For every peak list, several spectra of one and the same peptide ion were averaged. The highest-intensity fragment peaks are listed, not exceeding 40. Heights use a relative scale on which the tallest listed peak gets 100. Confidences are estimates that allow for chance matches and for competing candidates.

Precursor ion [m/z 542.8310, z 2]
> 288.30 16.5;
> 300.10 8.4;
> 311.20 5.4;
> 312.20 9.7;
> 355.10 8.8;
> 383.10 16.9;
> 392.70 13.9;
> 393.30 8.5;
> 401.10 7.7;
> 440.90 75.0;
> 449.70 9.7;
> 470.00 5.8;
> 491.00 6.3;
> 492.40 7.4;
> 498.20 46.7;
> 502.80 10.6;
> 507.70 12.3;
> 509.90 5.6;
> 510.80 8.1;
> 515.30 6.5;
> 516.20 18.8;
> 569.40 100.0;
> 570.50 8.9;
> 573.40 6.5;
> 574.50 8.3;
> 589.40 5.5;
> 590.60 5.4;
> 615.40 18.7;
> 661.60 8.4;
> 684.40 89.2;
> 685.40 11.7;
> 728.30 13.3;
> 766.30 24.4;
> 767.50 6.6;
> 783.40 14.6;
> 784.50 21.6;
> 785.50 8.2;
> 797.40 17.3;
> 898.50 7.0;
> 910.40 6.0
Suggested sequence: LMGITAPIIR (0.98)
Modified residues: none | Formula: C49H89N13O12S | Bond coverage: 6 of 9 | Organism: Schizosaccharomyces pombe | Residues whose order the peaks leave open: L1-G3, I4-T5
Annotated peaks:
> 288.30 16.5 [y2];
> 300.10 8.4 [none];
> 311.20 5.4 [none];
> 312.20 9.7 [none];
> 355.10 8.8 [none];
> 383.10 16.9 [y3-H2O or y7-H2O++];
> 392.70 13.9 [none];
> 393.30 8.5 [none];
> 401.10 7.7 [y3];
> 440.90 75.0 [none];
> 449.70 9.7 [none];
> 470.00 5.8 [none];
> 491.00 6.3 [none];
> 492.40 7.4 [none];
> 498.20 46.7 [y4];
> 502.80 10.6 [none];
> 507.70 12.3 [none];
> 509.90 5.6 [none];
> 510.80 8.1 [none];
> 515.30 6.5 [none];
> 516.20 18.8 [b5];
> 569.40 100.0 [y5];
> 570.50 8.9 [y5 M+1];
> 573.40 6.5 [none];
> 574.50 8.3 [none];
> 589.40 5.5 [none];
> 590.60 5.4 [none];
> 615.40 18.7 [none];
> 661.60 8.4 [none];
> 684.40 89.2 [b7];
> 685.40 11.7 [b7 M+1];
> 728.30 13.3 [none];
> 766.30 24.4 [none];
> 767.50 6.6 [none];
> 783.40 14.6 [y7];
> 784.50 21.6 [none];
> 785.50 8.2 [none];
> 797.40 17.3 [b8];
> 898.50 7.0 [none];
> 910.40 6.0 [b9]

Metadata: organism=Schizosaccharomyces pombe. The fragments were produced by CID. Fragment masses are of low resolution, good to about 0.5 m/z.